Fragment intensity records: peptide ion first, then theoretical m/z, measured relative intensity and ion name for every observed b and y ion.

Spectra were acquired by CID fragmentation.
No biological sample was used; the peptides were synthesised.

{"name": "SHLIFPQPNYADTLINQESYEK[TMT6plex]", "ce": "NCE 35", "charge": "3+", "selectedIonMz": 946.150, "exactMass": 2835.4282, "peaks": [[338.182,10,"b_3+"],[376.276,69,"y_1+"],[451.266,14,"b_4+"],[460.753,3,"b_8++"],[505.318,45,"y_2+"],[506.761,14,"y_6++"],[517.775,14,"b_9++"],[563.783,14,"y_7++"],[598.335,28,"b_5+"],[599.306,17,"b_10++"],[620.325,7,"y_8++"],[634.825,7,"b_11++"],[668.382,45,"y_3+"],[692.338,7,"b_12++"],[695.388,7,"b_6+"],[727.390,17,"y_10++"],[742.862,24,"b_13++"],[755.414,100,"y_4+"],[784.904,10,"y_11++"],[799.404,72,"b_14++"],[820.422,14,"y_12++"],[823.446,55,"b_7+"],[855.946,48,"b_15++"],[884.456,93,"y_5+"],[901.954,62,"y_13++"],[912.968,31,"b_16++"],[920.499,31,"b_8+"],[958.976,7,"y_14++"],[976.997,24,"b_17++"],[1007.502,52,"y_15++"],[1012.515,45,"y_6+"],[1034.542,10,"b_9+"],[1041.518,62,"b_18++"],[1071.531,10,"y_16++"],[1085.034,41,"b_19++"],[1120.058,69,"y_17++"],[1126.558,93,"y_7+"],[1166.566,48,"b_20++"],[1193.592,45,"y_18++"],[1197.605,24,"b_10+"],[1231.087,28,"b_21++"],[1239.642,34,"y_8+"],[1250.134,3,"y_19++"],[1268.642,14,"b_11+"],[1306.676,10,"y_20++"],[1352.726,10,"y_9+"],[1375.205,17,"y_21++"],[1383.669,7,"b_12+"],[1453.774,3,"y_10+"],[1484.717,7,"b_13+"],[1597.801,10,"b_14+"],[1710.885,14,"b_15+"]]}

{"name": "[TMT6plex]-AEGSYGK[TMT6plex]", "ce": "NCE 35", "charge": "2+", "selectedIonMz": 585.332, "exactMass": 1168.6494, "peaks": [[301.207,25,"b_1+"],[342.200,1,"y_4++"],[370.711,1,"y_5++"],[376.276,17,"y_1+"],[430.250,68,"b_2+"],[433.297,32,"y_2+"],[435.232,3,"y_6++"],[487.271,20,"b_3+"],[574.303,25,"b_4+"],[596.361,29,"y_3+"],[683.393,22,"y_4+"],[737.367,21,"b_5+"],[740.414,100,"y_5+"],[794.388,11,"b_6+"],[869.457,54,"y_6+"]]}

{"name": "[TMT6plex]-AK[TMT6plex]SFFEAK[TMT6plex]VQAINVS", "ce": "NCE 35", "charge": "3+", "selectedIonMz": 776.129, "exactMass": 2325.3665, "peaks": [[432.245,6,"y_4+"],[446.786,6,"b_4++"],[520.321,12,"b_5++"],[584.842,25,"b_6++"],[620.361,6,"b_7++"],[798.990,56,"b_8++"],[848.524,69,"b_9++"],[912.553,75,"b_10++"],[948.072,87,"b_11++"],[1004.614,100,"b_12++"],[1061.635,75,"b_13++"]]}

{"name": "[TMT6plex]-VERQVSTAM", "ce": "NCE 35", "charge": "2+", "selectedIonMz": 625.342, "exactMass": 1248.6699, "peaks": [[221.095,8,"y_2+"],[329.239,9,"b_1+"],[371.724,14,"b_4++"],[409.175,3,"y_4+"],[421.258,14,"b_5++"],[458.281,23,"b_2+"],[464.774,18,"b_6++"],[515.298,58,"b_7++"],[550.817,100,"b_8++"],[614.382,12,"b_3+"],[742.441,3,"b_4+"],[792.403,19,"y_7+"],[841.509,14,"b_5+"],[921.446,17,"y_8+"],[928.541,9,"b_6+"],[1029.589,8,"b_7+"],[1100.626,8,"b_8+"]]}

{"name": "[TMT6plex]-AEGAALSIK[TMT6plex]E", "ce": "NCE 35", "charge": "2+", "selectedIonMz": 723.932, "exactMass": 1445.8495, "peaks": [[301.207,13,"b_1+"],[409.763,1,"y_5++"],[430.250,25,"b_2+"],[445.281,2,"y_6++"],[480.800,1,"y_7++"],[487.271,15,"b_3+"],[505.318,26,"y_2+"],[509.311,11,"y_8++"],[558.308,38,"b_4+"],[573.832,4,"y_9++"],[618.402,17,"y_3+"],[629.346,43,"b_5+"],[650.405,100,"b_9++"],[705.434,35,"y_4+"],[742.430,21,"b_6+"],[818.518,26,"y_5+"],[829.462,16,"b_7+"],[889.556,22,"y_6+"],[942.546,7,"b_8+"],[960.593,9,"y_7+"],[1017.614,33,"y_8+"],[1146.657,18,"y_9+"]]}

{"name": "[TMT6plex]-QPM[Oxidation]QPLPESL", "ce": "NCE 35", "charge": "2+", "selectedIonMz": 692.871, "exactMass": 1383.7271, "peaks": [[219.134,1,"y_2+"],[358.229,11,"b_1+"],[445.229,72,"y_4+"],[602.317,3,"b_3+"],[655.366,19,"y_6+"],[730.376,25,"b_4+"],[783.425,2,"y_7+"],[940.512,100,"b_6+"],[1027.513,10,"y_9+"],[1166.608,3,"b_8+"]]}

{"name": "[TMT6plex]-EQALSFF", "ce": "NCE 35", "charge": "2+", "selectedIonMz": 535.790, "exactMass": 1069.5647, "peaks": [[166.086,14,"y_1+"],[313.155,55,"y_2+"],[400.187,52,"y_3+"],[487.271,10,"b_2+"],[513.271,41,"y_4+"],[558.308,14,"b_3+"],[671.393,100,"b_4+"],[712.366,3,"y_6+"],[758.425,90,"b_5+"],[905.493,69,"b_6+"]]}

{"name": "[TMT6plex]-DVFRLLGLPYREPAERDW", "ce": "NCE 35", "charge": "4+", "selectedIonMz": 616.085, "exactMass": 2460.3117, "peaks": [[345.197,21,"b_1+"],[374.221,16,"b_4++"],[444.266,11,"b_2+"],[476.225,11,"y_3+"],[515.816,11,"b_7++"],[520.647,42,"b_11+++"],[563.661,53,"b_12+++"],[572.358,32,"b_8++"],[591.334,5,"b_3+"],[619.691,5,"b_14+++"],[659.812,26,"y_10++"],[662.705,53,"b_15+++"],[673.358,5,"y_16+++"],[676.305,5,"y_5+"],[702.416,11,"b_10++"],[706.381,100,"y_17+++"],[716.354,5,"y_11++"],[744.865,42,"y_12++"],[747.435,32,"b_4+"],[773.358,42,"y_6+"],[801.407,21,"y_13++"],[857.949,32,"y_14++"],[902.400,5,"y_7+"]]}

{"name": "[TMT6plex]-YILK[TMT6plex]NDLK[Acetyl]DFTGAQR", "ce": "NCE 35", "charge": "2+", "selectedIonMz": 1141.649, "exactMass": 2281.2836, "peaks": [[393.234,9,"b_1+"],[431.236,3,"y_4+"],[506.318,12,"b_2+"],[532.284,5,"y_5+"],[619.402,9,"b_3+"],[659.910,1,"b_7++"],[679.352,100,"y_6+"],[744.963,5,"b_8++"],[794.379,14,"y_7+"],[802.477,21,"b_9++"],[832.452,7,"y_12++"],[876.011,4,"b_10++"],[888.994,10,"y_13++"],[926.535,4,"b_11++"],[945.536,17,"y_14++"],[955.045,6,"b_12++"],[964.485,10,"y_8+"],[976.660,23,"b_4+"],[990.564,6,"b_13++"],[1054.593,15,"b_14++"],[1077.569,100,"y_9+"],[1090.703,16,"b_5+"],[1192.596,11,"y_10+"],[1205.729,98,"b_6+"],[1306.639,22,"y_11+"],[1318.813,10,"b_7+"],[1488.919,13,"b_8+"],[1603.946,77,"b_9+"],[1663.896,11,"y_12+"],[1751.014,4,"b_10+"],[1776.981,10,"y_13+"],[1852.062,2,"b_11+"],[1890.065,6,"y_14+"],[1909.083,1,"b_12+"],[1980.121,2,"b_13+"]]}

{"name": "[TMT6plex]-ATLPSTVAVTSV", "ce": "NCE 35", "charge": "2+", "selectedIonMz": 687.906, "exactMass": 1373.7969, "peaks": [[306.166,36,"y_3+"],[405.234,7,"y_4+"],[476.271,21,"y_5+"],[515.339,29,"b_3+"],[575.340,7,"y_6+"],[612.392,29,"b_4+"],[800.472,7,"b_6+"],[860.472,14,"y_9+"],[899.540,50,"b_7+"],[970.577,36,"b_8+"],[1069.646,100,"b_9+"]]}

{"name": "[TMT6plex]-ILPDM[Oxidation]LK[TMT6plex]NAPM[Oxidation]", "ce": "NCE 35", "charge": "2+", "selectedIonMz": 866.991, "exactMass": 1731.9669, "peaks": [[263.106,4,"y_2+"],[343.254,18,"b_1+"],[456.338,41,"b_2+"],[459.768,1,"y_6++"],[639.325,4,"y_9++"],[643.401,10,"b_7++"],[668.418,52,"b_4+"],[695.867,7,"y_10++"],[700.423,17,"b_8++"],[735.941,100,"b_9++"],[784.468,8,"b_10++"],[805.444,6,"y_5+"],[815.453,3,"b_5+"],[918.528,3,"y_6+"],[928.538,3,"b_6+"],[1065.563,24,"y_7+"],[1277.643,31,"y_9+"],[1285.795,3,"b_7+"],[1390.727,13,"y_10+"],[1399.838,1,"b_8+"],[1470.875,7,"b_9+"]]}

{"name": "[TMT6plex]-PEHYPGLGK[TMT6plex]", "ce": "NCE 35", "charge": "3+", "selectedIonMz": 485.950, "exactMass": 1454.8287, "peaks": [[273.694,1,"y_3++"],[297.166,13,"b_3++"],[350.731,100,"y_5++"],[376.276,8,"y_1+"],[378.698,17,"b_4++"],[427.224,4,"b_5++"],[432.263,21,"y_6++"],[433.297,46,"y_2+"],[455.735,13,"b_6++"],[456.266,10,"b_2+"],[512.277,16,"b_7++"],[540.787,5,"b_8++"],[546.381,14,"y_3+"],[565.314,2,"y_8++"],[593.324,33,"b_3+"],[603.403,17,"y_4+"],[700.456,30,"y_5+"],[756.388,61,"b_4+"]]}

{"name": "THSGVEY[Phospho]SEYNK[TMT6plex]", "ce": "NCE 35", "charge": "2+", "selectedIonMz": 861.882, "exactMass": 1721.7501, "peaks": [[326.146,17,"b_3+"],[376.276,48,"y_1+"],[383.167,9,"b_4+"],[427.658,5,"b_7++"],[471.174,3,"b_8++"],[482.236,21,"b_5+"],[490.319,38,"y_2+"],[535.695,4,"b_9++"],[556.747,8,"y_6++"],[611.278,23,"b_6+"],[617.227,12,"b_10++"],[621.268,9,"y_7++"],[653.382,55,"y_3+"],[674.248,7,"b_11++"],[699.313,12,"y_9++"],[742.829,30,"y_10++"],[782.425,80,"y_4+"],[811.358,55,"y_11++"],[854.308,29,"b_7+"],[869.457,56,"y_5+"],[941.340,12,"b_8+"],[1070.383,19,"b_9+"],[1112.486,61,"y_6+"],[1233.446,22,"b_10+"],[1241.529,46,"y_7+"],[1340.597,18,"y_8+"],[1347.489,31,"b_11+"],[1397.619,83,"y_9+"],[1484.651,100,"y_10+"]]}